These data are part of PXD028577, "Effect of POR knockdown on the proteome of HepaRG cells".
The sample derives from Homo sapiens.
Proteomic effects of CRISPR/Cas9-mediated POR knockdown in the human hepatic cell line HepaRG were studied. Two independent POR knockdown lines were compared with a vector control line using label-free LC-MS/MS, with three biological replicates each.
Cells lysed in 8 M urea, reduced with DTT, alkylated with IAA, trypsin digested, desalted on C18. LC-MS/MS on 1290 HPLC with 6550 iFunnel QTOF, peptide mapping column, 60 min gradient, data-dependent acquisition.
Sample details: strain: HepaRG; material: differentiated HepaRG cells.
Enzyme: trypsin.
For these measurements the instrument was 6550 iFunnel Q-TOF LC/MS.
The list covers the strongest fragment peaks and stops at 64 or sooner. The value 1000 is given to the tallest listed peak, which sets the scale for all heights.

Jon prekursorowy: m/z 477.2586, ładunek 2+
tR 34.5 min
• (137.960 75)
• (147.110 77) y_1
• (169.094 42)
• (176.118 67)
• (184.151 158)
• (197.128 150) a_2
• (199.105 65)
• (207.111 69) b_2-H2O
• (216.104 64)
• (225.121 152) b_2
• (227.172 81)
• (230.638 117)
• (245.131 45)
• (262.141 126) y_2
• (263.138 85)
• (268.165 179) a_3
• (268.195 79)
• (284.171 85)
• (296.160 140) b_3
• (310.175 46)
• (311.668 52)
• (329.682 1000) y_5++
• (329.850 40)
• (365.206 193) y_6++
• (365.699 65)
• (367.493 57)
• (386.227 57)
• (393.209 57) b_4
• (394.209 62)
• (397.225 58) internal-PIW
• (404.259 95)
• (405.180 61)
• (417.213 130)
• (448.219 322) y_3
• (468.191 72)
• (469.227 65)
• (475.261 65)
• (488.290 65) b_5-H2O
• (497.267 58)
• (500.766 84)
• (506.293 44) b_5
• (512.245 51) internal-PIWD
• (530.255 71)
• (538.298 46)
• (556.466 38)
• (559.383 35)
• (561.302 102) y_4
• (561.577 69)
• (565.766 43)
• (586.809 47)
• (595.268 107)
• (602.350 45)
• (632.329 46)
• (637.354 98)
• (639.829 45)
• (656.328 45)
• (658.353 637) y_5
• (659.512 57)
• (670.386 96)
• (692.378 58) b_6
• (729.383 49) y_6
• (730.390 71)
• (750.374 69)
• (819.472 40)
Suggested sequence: (pyro)-QLAPIWDK
Match probability: 0.99
Molecular formula: C46H68N10O12
Error: +0.9 ppm
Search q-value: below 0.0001
Species: Homo sapiens
Neutral mass: 952.503 Da
Order not fixed by the main ion series: Q1-L2